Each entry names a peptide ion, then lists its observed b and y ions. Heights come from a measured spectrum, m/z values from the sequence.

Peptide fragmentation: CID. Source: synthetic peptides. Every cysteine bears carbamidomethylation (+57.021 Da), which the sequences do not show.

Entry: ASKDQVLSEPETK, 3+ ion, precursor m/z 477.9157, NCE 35
- peak 147.1128 / 6 [y1]
- peak 159.0764 / 9 [b2]
- peak 189.1052 / 7 [y3++]
- peak 237.6316 / 15 [y4++]
- peak 248.1605 / 163 [y2]
- peak 265.6321 / 8 [b5++]
- peak 287.1714 / 16 [b3]
- peak 302.1529 / 13 [y5++]
- peak 315.1663 / 177 [b6++]
- peak 345.6689 / 112 [y6++]
- peak 371.7083 / 647 [b7++]
- peak 377.2031 / 5 [y3]
- peak 402.1983 / 316 [b4]
- peak 402.2109 / 316 [y7++]
- peak 415.2243 / 61 [b8++]
- peak 451.7451 / 20 [y8++]
- peak 474.2558 / 8 [y4]
- peak 515.7744 / 6 [y9++]
- peak 528.2720 / 5 [b10++]
- peak 530.2569 / 75 [b5]
- peak 573.2878 / 4 [y10++]
- peak 592.7933 / 45 [b11++]
- peak 603.2985 / 112 [y5]
- peak 629.3253 / 468 [b6]
- peak 637.3353 / 45 [y11++]
- peak 643.3171 / 57 [b12++]
- peak 680.8514 / 39 [y12++]
- peak 690.3304 / 999 [y6]
- peak 742.4094 / 82 [b7]
- peak 803.4146 / 176 [y7]
- peak 829.4414 / 12 [b8]
- peak 902.4829 / 2 [y8]
- peak 958.4840 / 7 [b9]

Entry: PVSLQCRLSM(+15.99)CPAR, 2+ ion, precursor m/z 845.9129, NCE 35
- peak 246.1561 / 29 [y2]
- peak 284.1605 / 246 [b3]
- peak 343.2088 / 999 [y3]
- peak 397.2445 / 195 [b4]
- peak 421.2211 / 38 [b7++]
- peak 477.7631 / 13 [b8++]
- peak 503.2395 / 776 [y4]
- peak 521.2791 / 178 [b9++]
- peak 525.3031 / 336 [b5]
- peak 583.7650 / 326 [y9++]
- peak 594.7968 / 127 [b10++]
- peak 647.7943 / 72 [y10++]
- peak 650.2749 / 364 [y5]
- peak 674.8121 / 370 [b11++]
- peak 685.3338 / 263 [b6]
- peak 704.3363 / 491 [y11++]
- peak 723.3386 / 132 [b12++]
- peak 737.3069 / 844 [y6]
- peak 747.8524 / 526 [y12++]
- peak 758.8571 / 220 [b13++]
- peak 797.3865 / 585 [y13++]
- peak 841.4349 / 14 [b7]
- peak 850.3910 / 77 [y7]
- peak 954.5189 / 624 [b8]
- peak 1006.4921 / 96 [y8]
- peak 1041.5510 / 379 [b9]
- peak 1166.5227 / 61 [y9]
- peak 1188.5864 / 433 [b10]
- peak 1294.5813 / 31 [y10]
- peak 1348.6171 / 471 [b11]
- peak 1407.6654 / 35 [y11]
- peak 1516.7069 / 539 [b13]

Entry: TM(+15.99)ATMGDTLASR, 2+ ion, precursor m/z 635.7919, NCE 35
- peak 249.0903 / 247 [b2]
- peak 262.1510 / 101 [y2]
- peak 320.1275 / 177 [b3]
- peak 333.1881 / 198 [y3]
- peak 360.1878 / 77 [y7++]
- peak 421.1751 / 186 [b4]
- peak 446.2722 / 288 [y4]
- peak 476.2318 / 94 [y9++]
- peak 547.3198 / 652 [y5]
- peak 552.2156 / 175 [b5]
- peak 585.2681 / 181 [y11++]
- peak 609.2371 / 245 [b6]
- peak 662.3468 / 156 [y6]
- peak 719.3682 / 957 [y7]
- peak 724.2640 / 121 [b7]
- peak 825.3117 / 53 [b8]
- peak 850.4088 / 496 [y8]
- peak 938.3958 / 143 [b9]
- peak 951.4564 / 523 [y9]
- peak 1009.4329 / 116 [b10]
- peak 1022.4935 / 999 [y10]
- peak 1096.4650 / 84 [b11]

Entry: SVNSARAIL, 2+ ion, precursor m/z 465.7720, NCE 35
- peak 132.1019 / 23 [y1]
- peak 187.1077 / 290 [b2]
- peak 245.1860 / 67 [y2]
- peak 272.1843 / 25 [y5++]
- peak 301.1506 / 75 [b3]
- peak 308.1641 / 5 [b6++]
- peak 316.2231 / 20 [y3]
- peak 343.6826 / 97 [b7++]
- peak 372.7218 / 382 [y7++]
- peak 388.1827 / 78 [b4]
- peak 400.2247 / 960 [b8++]
- peak 422.2560 / 17 [y8++]
- peak 459.2198 / 5 [b5]
- peak 472.3242 / 110 [y4]
- peak 543.3613 / 332 [y5]
- peak 615.3209 / 76 [b6]
- peak 630.3933 / 223 [y6]
- peak 686.3580 / 275 [b7]
- peak 744.4363 / 999 [y7]
- peak 799.4421 / 734 [b8]
- peak 843.5047 / 1 [y8]

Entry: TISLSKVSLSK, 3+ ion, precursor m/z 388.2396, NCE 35
- peak 147.1128 / 3 [y1]
- peak 174.1181 / 1 [y3++]
- peak 215.1390 / 93 [b2]
- peak 234.1448 / 3 [y2]
- peak 267.1683 / 5 [y5++]
- peak 302.1711 / 5 [b3]
- peak 315.6947 / 5 [b6++]
- peak 331.2158 / 4 [y6++]
- peak 347.2289 / 3 [y3]
- peak 365.2289 / 7 [b7++]
- peak 374.7318 / 19 [y7++]
- peak 408.7449 / 1 [b8++]
- peak 415.2551 / 2 [b4]
- peak 431.2738 / 17 [y8++]
- peak 434.2609 / 12 [y4]
- peak 474.7899 / 999 [y9++]
- peak 502.2871 / 2 [b5]
- peak 508.8029 / 4 [b10++]
- peak 531.3319 / 25 [y10++]
- peak 533.3293 / 14 [y5]
- peak 630.3821 / 3 [b6]
- peak 661.4243 / 1 [y6]
- peak 729.4505 / 1 [b7]
- peak 748.4564 / 5 [y7]
- peak 948.5724 / 1 [y9]

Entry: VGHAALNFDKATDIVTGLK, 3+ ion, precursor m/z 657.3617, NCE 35
- peak 259.1708 / 4 [y5++]
- peak 260.1969 / 12 [y2]
- peak 294.1561 / 150 [b3]
- peak 317.2183 / 26 [y3]
- peak 332.1823 / 9 [b7++]
- peak 365.1932 / 133 [b4]
- peak 373.2263 / 20 [y7++]
- peak 405.7165 / 21 [b8++]
- peak 418.2660 / 102 [y4]
- peak 436.2303 / 85 [b5]
- peak 459.2687 / 2 [y9++]
- peak 463.2299 / 26 [b9++]
- peak 517.3344 / 60 [y5]
- peak 523.3162 / 313 [y10++]
- peak 527.2775 / 68 [b10++]
- peak 549.3143 / 97 [b6]
- peak 562.7960 / 189 [b11++]
- peak 580.8297 / 13 [y11++]
- peak 613.3198 / 139 [b12++]
- peak 630.4185 / 240 [y6]
- peak 663.3573 / 43 [b7]
- peak 711.3854 / 104 [y13++]
- peak 727.3754 / 73 [b14++]
- peak 745.4454 / 178 [y7]
- peak 776.9095 / 29 [b15++]
- peak 803.4460 / 666 [y15++]
- peak 810.4257 / 69 [b8]
- peak 827.4334 / 33 [b16++]
- peak 838.9645 / 999 [y16++]
- peak 846.4931 / 368 [y8]
- peak 855.9441 / 68 [b17++]
- peak 907.4940 / 114 [y17++]
- peak 912.4861 / 45 [b18++]
- peak 917.5302 / 382 [y9]
- peak 925.4526 / 231 [b9]
- peak 936.0047 / 78 [y18++]
- peak 1045.6252 / 43 [y10]
- peak 1053.5476 / 31 [b10]
- peak 1124.5847 / 7 [b11]
- peak 1160.6521 / 29 [y11]
- peak 1225.6324 / 3 [b12]
- peak 1307.7206 / 5 [y12]
- peak 1453.7434 / 3 [b14]

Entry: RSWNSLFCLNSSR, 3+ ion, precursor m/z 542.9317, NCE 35
- peak 175.0951 / 109 [y3++]
- peak 175.1190 / 109 [y1]
- peak 232.1166 / 58 [y4++]
- peak 244.1404 / 94 [b2]
- peak 262.1510 / 121 [y2]
- peak 288.6586 / 49 [y5++]
- peak 316.1510 / 96 [b5++]
- peak 349.1830 / 269 [y3]
- peak 368.6740 / 108 [y6++]
- peak 372.6930 / 211 [b6++]
- peak 430.2197 / 88 [b3]
- peak 442.2082 / 611 [y7++]
- peak 446.2272 / 511 [b7++]
- peak 463.2259 / 519 [y4]
- peak 526.2426 / 999 [b8++]
- peak 576.3100 / 351 [y5]
- peak 582.7845 / 372 [b9++]
- peak 631.2947 / 258 [b5]
- peak 639.8060 / 247 [b10++]
- peak 726.8381 / 38 [b12++]
- peak 736.3406 / 558 [y6]
- peak 744.3787 / 552 [b6]
- peak 883.4091 / 394 [y7]
- peak 891.4471 / 135 [b7]
- peak 996.4931 / 19 [y8]
- peak 1051.4778 / 28 [b8]
- peak 1083.5251 / 17 [y9]

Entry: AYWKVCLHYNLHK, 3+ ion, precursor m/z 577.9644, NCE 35
- peak 199.1315 / 7 [y3++]
- peak 235.1077 / 91 [b2]
- peak 256.1530 / 12 [y4++]
- peak 275.1446 / 5 [b4++]
- peak 284.1717 / 26 [y2]
- peak 397.2558 / 45 [y3]
- peak 404.6942 / 42 [b6++]
- peak 406.2141 / 49 [y6++]
- peak 421.1870 / 71 [b3]
- peak 461.2362 / 23 [b7++]
- peak 462.7561 / 40 [y7++]
- peak 511.2987 / 43 [y4]
- peak 529.7656 / 179 [b8++]
- peak 542.7715 / 125 [y8++]
- peak 592.3057 / 235 [y9++]
- peak 611.2973 / 46 [b9++]
- peak 648.3504 / 118 [b5]
- peak 656.3531 / 460 [y10++]
- peak 668.3188 / 282 [b10++]
- peak 674.3621 / 168 [y5]
- peak 724.8608 / 48 [b11++]
- peak 749.3928 / 999 [y11++]
- peak 793.3903 / 834 [b12++]
- peak 808.3810 / 27 [b6]
- peak 811.4210 / 52 [y6]
- peak 830.9245 / 23 [y12++]
- peak 921.4651 / 50 [b7]
- peak 924.5050 / 18 [y7]
- peak 1058.5240 / 13 [b8]
- peak 1084.5356 / 8 [y8]
- peak 1183.6041 / 14 [y9]
- peak 1221.5874 / 4 [b9]
- peak 1335.6302 / 4 [b10]
- peak 1448.7144 / 9 [b11]